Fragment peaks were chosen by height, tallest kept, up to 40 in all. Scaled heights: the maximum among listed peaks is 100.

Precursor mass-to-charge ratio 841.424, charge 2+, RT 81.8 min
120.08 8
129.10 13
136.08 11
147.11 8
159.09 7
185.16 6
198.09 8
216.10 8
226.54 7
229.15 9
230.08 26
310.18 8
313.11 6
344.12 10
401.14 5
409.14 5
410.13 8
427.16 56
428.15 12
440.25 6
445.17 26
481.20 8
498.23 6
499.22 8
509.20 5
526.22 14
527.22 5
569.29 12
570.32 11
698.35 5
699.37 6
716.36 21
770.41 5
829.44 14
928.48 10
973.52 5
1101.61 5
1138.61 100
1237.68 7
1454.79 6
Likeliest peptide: NDNTVPLSAAEFIYK
Estimated probability: 0.99
Modifications: none
Intensity explained: 70%
Cleavages seen: 10 of 14
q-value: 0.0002
Source protein: Esterase/lipase (Ferpe_1187, H9UCN7)
Position in protein: 200-214
Species: Fervidobacterium pennivorans
Residues whose order the peaks leave open: N1-D2, P6-L7, S8-A9, F12-I13
Peaks accounted for: y1+ 147.11, y2+ 310.18, y4+ 570.32, y5+ 699.37, y6+ 770.41, y8+ 928.48, y10+ 1138.61, y11+ 1237.68, b2+ 230.08, b3+ 344.12, b4+ 445.17, y1-H2O+ 129.10, b4-H2O+ 427.16, b5-H2O+ 526.22, internal NT-H2O 198.09, internal NT 216.10, internal PLSAA 440.25, internal PLSAAE 569.29, Imm-F 120.08, Imm-Y 136.08

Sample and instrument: Biological source: Fervidobacterium pennivorans DSM 9078. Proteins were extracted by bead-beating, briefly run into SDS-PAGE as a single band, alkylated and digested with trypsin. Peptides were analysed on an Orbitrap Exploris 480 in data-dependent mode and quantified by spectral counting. Conditions of this sample: strain: DSM 9078; genome: CP003260. Digestion enzyme: trypsin. The instrument used was Orbitrap Exploris 480.